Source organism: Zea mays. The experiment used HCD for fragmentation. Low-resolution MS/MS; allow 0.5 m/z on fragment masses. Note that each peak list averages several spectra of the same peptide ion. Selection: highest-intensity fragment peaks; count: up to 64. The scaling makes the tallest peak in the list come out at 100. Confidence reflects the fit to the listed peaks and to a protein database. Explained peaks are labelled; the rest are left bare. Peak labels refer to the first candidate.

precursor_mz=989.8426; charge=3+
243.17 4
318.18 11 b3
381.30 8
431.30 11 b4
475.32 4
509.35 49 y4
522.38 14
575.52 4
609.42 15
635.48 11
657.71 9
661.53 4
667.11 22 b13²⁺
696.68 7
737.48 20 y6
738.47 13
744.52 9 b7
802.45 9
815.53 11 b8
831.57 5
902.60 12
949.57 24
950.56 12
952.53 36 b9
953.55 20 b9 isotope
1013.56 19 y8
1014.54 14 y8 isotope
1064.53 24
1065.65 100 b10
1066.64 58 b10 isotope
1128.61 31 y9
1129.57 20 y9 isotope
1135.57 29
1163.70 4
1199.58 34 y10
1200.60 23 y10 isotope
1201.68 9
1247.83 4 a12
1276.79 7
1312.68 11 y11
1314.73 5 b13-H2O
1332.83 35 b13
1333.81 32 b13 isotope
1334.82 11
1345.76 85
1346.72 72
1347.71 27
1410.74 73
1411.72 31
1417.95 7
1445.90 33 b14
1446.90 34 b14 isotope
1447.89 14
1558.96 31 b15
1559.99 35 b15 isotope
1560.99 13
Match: STELLAEAHLPLGLLPLADM[+15.9949]EEVGYNR - confident
Modifications: oxidation on M20
Chemical formula: C131H211N33O43S
Theoretical neutral mass: 2966.5059 Da
Explained intensity: 56%
Order not fixed by the main ion series: S1-E3, L5-E7, P11-G13, M20-E21, E22-V23, G24-R27